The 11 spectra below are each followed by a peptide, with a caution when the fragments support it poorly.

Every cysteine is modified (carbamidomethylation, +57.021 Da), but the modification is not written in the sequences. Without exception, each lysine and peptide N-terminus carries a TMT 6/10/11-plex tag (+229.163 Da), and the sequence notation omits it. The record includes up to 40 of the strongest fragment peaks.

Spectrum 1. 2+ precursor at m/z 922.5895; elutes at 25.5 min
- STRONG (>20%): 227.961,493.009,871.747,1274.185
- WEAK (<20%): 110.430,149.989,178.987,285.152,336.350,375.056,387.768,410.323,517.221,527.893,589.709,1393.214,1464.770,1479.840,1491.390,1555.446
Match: no confident match

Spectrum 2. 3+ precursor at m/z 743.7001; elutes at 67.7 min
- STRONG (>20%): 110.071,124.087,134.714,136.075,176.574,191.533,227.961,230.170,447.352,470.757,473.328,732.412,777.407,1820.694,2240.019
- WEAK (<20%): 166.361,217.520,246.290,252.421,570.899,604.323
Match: not identified

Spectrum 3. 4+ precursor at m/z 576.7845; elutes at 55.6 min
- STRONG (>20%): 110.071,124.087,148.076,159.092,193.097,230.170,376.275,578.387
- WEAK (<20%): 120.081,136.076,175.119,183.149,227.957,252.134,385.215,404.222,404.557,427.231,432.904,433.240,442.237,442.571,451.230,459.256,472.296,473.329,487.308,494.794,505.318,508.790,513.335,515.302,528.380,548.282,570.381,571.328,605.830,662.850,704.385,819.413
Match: no peptide assigned

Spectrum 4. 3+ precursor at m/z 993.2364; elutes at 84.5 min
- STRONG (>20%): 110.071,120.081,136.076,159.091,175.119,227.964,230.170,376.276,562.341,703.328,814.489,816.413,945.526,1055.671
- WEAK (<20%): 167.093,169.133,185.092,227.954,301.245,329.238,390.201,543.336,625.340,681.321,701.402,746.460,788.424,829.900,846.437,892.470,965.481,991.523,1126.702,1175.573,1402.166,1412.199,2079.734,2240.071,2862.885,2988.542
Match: VVDASIMPTIVNGNPNAPVIAIGEK (probable, 90%)
Interpreted peaks: 230.17 intact tag, 301.25 a1, 329.24 b1, 376.28 y1, 543.34 b3, 562.34 y3, 701.40 b5, 746.46 y5, 814.49 b6, 945.53 b7, 1055.67 y8, 1126.70 y9

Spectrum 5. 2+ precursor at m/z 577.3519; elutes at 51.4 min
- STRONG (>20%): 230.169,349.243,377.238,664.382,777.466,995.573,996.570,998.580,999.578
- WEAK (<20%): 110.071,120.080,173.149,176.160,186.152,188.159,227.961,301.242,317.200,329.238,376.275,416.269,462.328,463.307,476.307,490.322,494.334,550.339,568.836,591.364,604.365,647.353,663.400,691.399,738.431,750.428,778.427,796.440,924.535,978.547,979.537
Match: VFGASSK (likely, 75%)
Interpreted peaks: 120.08 Imm-F, 230.17 intact tag, 301.24 a1, 329.24 b1, 376.28 y1, 463.31 y2, 476.31 b2, 550.34 y3, 568.84 precursor-NH3²⁺, 604.37 b4, 663.40 a5, 691.40 b5, 750.43 a6, 778.43 b6

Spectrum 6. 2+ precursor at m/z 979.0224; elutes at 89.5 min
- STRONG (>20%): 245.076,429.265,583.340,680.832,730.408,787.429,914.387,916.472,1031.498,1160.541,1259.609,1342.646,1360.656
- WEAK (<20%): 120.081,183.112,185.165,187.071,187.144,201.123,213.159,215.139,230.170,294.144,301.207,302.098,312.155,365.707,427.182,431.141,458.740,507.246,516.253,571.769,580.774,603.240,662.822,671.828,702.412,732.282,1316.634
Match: unassigned

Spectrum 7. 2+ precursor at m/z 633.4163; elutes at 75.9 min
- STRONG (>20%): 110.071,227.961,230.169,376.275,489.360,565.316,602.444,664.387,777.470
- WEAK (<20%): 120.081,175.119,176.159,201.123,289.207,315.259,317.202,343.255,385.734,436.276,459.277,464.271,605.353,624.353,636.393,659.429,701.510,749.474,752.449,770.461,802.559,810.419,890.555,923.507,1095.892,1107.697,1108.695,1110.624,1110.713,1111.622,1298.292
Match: SFTVLLK (probable, 95%)
Interpreted peaks: 120.08 Imm-F, 201.12 int(TV), 230.17 intact tag, 289.21 a1, 317.20 b1, 376.28 y1, 436.28 a2, 464.27 b2, 489.36 y2, 565.32 b3, 602.44 y3, 636.39 a4, 664.39 b4, 701.51 y4, 749.47 a5, 777.47 b5, 802.56 y5, 890.56 b6

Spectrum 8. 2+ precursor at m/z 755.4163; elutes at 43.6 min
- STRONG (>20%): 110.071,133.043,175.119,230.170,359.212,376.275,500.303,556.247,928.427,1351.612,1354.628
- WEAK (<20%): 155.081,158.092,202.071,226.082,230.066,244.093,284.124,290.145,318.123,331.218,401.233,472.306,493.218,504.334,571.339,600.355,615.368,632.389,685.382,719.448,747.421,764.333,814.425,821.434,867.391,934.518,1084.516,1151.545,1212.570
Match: QTQAYLVNTSR (likely, 65%)
Interpreted peaks: 158.09 y1-NH3, 175.12 y1, 230.17 intact tag, 821.43 b5, 934.52 b6

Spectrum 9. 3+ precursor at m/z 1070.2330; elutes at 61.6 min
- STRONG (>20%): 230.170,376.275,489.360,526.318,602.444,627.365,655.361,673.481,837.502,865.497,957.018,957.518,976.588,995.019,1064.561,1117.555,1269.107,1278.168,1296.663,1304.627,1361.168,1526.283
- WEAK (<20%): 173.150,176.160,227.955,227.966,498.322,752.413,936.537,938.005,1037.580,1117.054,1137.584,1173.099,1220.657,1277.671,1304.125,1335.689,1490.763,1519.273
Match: LLEEFNGSYLEGFFLSM(+15.99)PSAELIK (possible, 60%); or LRFTSESSTTPQYLHEEEQNLIK (unlikely, 15%)
Different peptides fit this precursor.
Interpreted peaks, assuming the first: 230.17 intact tag, 376.28 y1, 489.36 y2, 602.44 y3, 957.52 b6-H2O, 1064.56 precursor-NH3³⁺, 1220.66 y9, 1304.13 y21-NH3²⁺, 1304.63 y21-NH3²⁺+i

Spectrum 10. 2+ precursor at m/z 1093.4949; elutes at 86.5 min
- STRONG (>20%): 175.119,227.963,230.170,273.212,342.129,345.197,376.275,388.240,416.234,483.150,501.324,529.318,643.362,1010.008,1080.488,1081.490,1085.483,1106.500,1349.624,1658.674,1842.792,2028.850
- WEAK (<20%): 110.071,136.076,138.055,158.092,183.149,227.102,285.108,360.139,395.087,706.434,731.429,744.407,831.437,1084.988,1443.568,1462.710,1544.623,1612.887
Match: no confident match

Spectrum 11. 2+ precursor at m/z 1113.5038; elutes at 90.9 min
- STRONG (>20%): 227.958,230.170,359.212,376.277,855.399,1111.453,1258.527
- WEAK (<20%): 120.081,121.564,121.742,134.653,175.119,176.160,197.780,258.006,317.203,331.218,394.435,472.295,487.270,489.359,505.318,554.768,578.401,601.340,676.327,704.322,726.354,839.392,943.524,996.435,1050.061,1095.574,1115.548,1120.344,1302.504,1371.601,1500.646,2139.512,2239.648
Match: SEQSGQSGDHEEHEERR (likely, 65%)
Interpreted peaks: 175.12 y1, 230.17 intact tag, 317.20 b1, 331.22 y2, 726.35 y5, 855.40 y6, 1371.60 b11, 1500.65 b12

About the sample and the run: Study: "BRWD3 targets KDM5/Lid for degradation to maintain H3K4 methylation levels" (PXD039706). The sample originates from Drosophila melanogaster. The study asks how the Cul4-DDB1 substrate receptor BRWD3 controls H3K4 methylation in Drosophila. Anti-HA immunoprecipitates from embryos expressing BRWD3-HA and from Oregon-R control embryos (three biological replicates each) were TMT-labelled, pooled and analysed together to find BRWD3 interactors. Proteins were subjected to digestion with trypsin. Peptides were fragmented with HCD and the spectra were recorded on Orbitrap Fusion.